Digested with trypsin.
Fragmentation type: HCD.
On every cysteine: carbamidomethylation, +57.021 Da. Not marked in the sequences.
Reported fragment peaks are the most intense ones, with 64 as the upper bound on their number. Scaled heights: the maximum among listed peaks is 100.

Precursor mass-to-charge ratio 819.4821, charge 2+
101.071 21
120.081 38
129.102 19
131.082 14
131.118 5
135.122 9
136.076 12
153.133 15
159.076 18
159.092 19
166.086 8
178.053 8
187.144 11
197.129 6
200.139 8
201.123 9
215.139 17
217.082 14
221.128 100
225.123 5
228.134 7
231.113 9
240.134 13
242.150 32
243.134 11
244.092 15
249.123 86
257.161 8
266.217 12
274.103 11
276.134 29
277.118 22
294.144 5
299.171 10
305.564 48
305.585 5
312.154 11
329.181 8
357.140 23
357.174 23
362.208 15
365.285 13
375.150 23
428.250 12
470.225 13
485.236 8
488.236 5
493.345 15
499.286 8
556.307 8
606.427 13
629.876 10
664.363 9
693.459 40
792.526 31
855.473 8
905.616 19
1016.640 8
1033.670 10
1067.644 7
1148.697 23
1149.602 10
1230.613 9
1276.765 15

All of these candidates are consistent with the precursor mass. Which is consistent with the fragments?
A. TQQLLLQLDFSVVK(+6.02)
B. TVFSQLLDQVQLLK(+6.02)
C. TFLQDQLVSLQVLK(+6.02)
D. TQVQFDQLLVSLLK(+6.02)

Best fit: C

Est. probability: 99%
Interpreted peaks: 101.071 -> Imm-Q, 120.081 -> Imm-F, 135.122 -> y_1-H2O, 153.133 -> y_1, 200.139 -> internal-QV-CO, 201.123 -> internal-SL, 221.128 -> a_2, 228.134 -> internal-QV, 231.113 -> b_2-H2O, 242.150 -> internal-LQ, 244.092 -> internal-QD, 249.123 -> b_2, 266.217 -> y_2, 329.181 -> internal-SLQ, 357.174 -> internal-LQD, 362.208 -> b_3, 365.285 -> y_3, 428.250 -> internal-QLVS, 485.236 -> internal-LQDQ, 493.345 -> y_4, 606.427 -> y_5, 629.876 -> y_11-H2O^2+, 693.459 -> y_6, 792.526 -> y_7, 905.616 -> y_8, 1016.640 -> y_9-NH3, 1033.670 -> y_9, 1148.697 -> y_10, 1276.765 -> y_11